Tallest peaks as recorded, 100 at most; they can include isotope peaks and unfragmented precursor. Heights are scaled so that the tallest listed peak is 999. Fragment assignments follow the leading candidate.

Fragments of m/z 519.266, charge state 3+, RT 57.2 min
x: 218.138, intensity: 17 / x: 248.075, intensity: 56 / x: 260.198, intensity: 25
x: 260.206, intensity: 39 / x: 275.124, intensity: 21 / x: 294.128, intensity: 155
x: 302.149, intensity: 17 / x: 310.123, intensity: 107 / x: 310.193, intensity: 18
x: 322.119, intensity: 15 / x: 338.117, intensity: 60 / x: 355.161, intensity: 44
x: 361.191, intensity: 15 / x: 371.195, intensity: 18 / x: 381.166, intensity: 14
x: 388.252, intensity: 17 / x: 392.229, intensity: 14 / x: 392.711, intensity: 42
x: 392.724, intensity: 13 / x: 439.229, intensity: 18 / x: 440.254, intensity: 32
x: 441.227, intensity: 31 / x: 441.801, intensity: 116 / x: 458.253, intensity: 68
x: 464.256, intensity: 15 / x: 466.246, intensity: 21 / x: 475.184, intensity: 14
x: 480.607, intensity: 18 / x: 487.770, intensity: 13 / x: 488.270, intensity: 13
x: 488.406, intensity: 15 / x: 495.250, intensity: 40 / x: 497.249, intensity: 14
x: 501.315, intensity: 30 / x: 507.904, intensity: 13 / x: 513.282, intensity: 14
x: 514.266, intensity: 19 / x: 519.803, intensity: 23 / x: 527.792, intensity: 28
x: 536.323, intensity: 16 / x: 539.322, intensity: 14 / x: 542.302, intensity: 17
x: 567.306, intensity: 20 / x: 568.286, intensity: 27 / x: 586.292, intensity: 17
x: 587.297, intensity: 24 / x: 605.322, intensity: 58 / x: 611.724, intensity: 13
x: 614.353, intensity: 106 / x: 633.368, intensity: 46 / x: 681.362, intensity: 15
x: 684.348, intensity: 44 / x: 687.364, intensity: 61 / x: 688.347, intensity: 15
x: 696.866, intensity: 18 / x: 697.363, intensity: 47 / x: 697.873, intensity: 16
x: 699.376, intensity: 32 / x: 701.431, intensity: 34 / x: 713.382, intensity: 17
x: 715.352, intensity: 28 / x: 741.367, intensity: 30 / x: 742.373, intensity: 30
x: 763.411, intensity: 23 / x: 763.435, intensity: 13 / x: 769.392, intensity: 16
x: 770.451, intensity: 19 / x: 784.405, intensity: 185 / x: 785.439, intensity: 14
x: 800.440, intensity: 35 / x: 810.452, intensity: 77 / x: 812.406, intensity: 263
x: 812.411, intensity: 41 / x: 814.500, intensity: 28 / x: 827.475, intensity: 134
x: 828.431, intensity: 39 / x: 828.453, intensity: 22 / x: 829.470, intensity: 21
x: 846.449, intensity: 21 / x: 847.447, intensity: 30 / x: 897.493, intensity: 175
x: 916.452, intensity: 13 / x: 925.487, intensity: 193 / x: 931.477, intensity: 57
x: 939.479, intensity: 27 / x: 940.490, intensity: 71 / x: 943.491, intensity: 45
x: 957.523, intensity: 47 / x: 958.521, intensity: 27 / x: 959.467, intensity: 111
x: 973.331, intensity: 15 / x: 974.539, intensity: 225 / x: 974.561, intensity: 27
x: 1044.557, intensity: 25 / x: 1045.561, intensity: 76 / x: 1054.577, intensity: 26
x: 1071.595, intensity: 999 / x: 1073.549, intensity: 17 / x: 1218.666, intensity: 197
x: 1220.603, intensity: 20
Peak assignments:
y2: 260.198
y4: 388.252
y6: 614.353
y7: 770.451
y8: 827.475
y9: 974.539
y9++: 487.770
y10: 1071.595
y11: 1218.666
y12++: 696.866
b2: 338.117
y8-NH3: 810.452
y9-NH3: 957.523
y10-NH3: 1054.577
y10-NH3++: 527.792
y12-NH3++: 688.347
a2: 310.123
internal PFG: 302.149
internal PEGA: 355.161
internal EGAL: 371.195
internal PFGR: 458.253
internal PFGRPE: 684.348
y9++ isotope: 488.270
y9-NH3 isotope: 958.521
What it could be:
#1 YC(+71.04)FPFGRPEGALK 0.99
Theoretical neutral mass: 1554.7653 Da
Matched intensity: 44%
Measured neutral mass: 1554.776 Da
Stretches of unproven order: P8-E9, G10-A11, L12-K13

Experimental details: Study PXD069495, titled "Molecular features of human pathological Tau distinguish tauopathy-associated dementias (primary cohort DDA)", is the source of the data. Sample species: Homo sapiens. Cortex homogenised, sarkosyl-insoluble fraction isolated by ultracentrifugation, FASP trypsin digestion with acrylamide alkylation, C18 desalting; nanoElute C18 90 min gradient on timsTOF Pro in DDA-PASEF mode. Conditions of this sample: material: cerebral cortex; clinical group: chronic traumatic encephalopathy; extract: sarkosyl-insoluble fraction. Proteins were digested with trypsin. Mass spectrometer used: timsTOF Pro.